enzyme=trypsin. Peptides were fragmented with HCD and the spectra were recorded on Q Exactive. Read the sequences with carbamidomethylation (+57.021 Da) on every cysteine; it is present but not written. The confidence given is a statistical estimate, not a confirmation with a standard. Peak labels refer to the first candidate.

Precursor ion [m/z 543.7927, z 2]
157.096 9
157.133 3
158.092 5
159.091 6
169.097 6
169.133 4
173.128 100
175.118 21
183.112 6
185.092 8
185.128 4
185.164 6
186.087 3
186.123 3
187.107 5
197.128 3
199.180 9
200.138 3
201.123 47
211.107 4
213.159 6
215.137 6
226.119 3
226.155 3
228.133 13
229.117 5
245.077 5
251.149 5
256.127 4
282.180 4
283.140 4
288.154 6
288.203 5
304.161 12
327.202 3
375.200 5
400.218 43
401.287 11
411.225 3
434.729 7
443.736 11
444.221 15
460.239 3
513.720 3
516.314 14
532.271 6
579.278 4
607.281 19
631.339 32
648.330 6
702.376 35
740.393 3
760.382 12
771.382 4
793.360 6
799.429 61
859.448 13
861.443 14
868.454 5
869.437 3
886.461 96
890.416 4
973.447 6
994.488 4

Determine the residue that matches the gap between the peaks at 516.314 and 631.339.
It works out to 115.025, which fits aspartate (D) (residue mass 115.027).

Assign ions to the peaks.
y1 (175.118) | y2 (288.203) | y3 (401.287) | y4 (516.314) | y5 (631.339) | y6 (702.376) | y7 (799.429) | y7(2+) (400.218) | y8 (886.461) | y8(2+) (443.736) | b2 (201.123) | b3 (288.154) | y1-NH3 (158.092) | y8-H2O (868.454) | y8-NH3 (869.437) | y8-H2O(2+) (434.729) | b2-H2O (183.112) | a2 (173.128) | internal-SP-CO (157.096) | internal-PA (169.097) | internal-SP (185.092) | internal-VS (187.107) | internal-DI (229.117) | internal-SPA (256.127)

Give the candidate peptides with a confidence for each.
TVSPADDILR
P(correct): 99%

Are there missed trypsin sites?
No site was missed.

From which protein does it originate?
Coatomer subunit alpha (LOC104238264, A0A1U7XVB3, Nicotiana sylvestris), residues 171 to 180 (other genes whose proteins hold it: 5).